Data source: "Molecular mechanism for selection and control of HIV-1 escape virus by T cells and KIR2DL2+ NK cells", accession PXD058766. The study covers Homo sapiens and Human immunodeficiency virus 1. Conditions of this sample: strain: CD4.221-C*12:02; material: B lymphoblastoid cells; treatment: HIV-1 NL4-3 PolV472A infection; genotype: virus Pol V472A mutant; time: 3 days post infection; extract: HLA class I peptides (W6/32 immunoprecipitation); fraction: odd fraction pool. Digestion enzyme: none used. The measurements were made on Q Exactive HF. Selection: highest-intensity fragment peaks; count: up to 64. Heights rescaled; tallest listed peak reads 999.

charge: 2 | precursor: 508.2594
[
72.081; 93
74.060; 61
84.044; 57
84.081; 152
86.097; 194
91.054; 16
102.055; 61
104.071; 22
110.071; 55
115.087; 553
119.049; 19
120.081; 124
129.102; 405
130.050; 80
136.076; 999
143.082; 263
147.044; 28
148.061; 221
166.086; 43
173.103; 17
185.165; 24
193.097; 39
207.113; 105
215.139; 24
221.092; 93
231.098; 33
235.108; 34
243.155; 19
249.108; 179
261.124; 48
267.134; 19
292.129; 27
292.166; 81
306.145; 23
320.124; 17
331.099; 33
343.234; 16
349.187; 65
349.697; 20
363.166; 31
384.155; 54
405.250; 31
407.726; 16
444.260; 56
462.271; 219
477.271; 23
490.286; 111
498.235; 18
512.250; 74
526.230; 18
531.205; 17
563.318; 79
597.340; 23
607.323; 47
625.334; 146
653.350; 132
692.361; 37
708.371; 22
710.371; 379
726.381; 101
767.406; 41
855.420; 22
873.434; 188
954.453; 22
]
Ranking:
  AAYGYKITE: 0.99
Mods: none
Molecular formula: C47H70N10O15
Intensity explained: 75%
Bonds covered: 6 of 8
Protein match: Threonylcarbamoyladenosine tRNA methylthiotransferase (CDKAL1, Q5VV42)
Protein positions: 88-96
Taxon: Homo sapiens
Stretches of unproven order: K6-I7
Interpreted peaks: 148.061 y_1, 249.108 y_2, 490.286 y_4, 653.350 y_5, 710.371 y_6, 873.434 y_7, 143.082 b_2, 306.145 b_3, 363.166 b_4, 526.230 b_5, 767.406 b_7, 130.050 y_1-H2O, 231.098 y_2-H2O, 692.361 y_6-H2O, 855.420 y_7-H2O, 115.087 a_2, 498.235 a_5, 193.097 int(YG-CO), 207.113 int(AY-CO), 215.139 int(IT), 221.092 int(YG), 235.108 int(AY), 292.129 int(AYG), 292.166 int(YK), 343.234 int(KIT), 349.187 int(GYK), 384.155 int(YGY), 405.250 int(YKI), 462.271 int(GYKI), 512.250 int(YGYK), 74.060 T immonium, 84.044 E-H2O immonium, 84.081 K-NH3 immonium, 86.097 L/I immonium, 102.055 E immonium, 136.076 Y immonium